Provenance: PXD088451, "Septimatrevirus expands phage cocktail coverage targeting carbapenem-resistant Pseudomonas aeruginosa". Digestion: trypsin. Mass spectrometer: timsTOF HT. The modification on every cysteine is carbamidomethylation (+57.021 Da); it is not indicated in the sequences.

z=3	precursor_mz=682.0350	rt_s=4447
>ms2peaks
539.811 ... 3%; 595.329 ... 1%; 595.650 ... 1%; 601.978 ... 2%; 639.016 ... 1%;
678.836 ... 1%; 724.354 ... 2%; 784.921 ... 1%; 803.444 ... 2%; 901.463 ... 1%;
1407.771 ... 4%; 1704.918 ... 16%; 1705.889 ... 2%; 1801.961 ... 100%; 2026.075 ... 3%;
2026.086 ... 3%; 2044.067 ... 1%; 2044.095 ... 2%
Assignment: ELPPAELTDFKEEVVLSK, good
Monoisotopic mass: 2043.0776 Da
Error: +2.7 ppm
Neutral mass: 2043.083 Da
Order not fixed by the main ion series: P4-E6, L7-D9, F10-K11, E12-K18
Peak assignments:
| m/z | ion |
|---|---|
| 803.444 | y7 |
| 539.811 | y9^2+ |
| 1407.771 | y12 |
| 1704.918 | y15 |
| 1801.961 | y16 |
| 639.016 | y17^3+ |
| 2044.095 | precursor |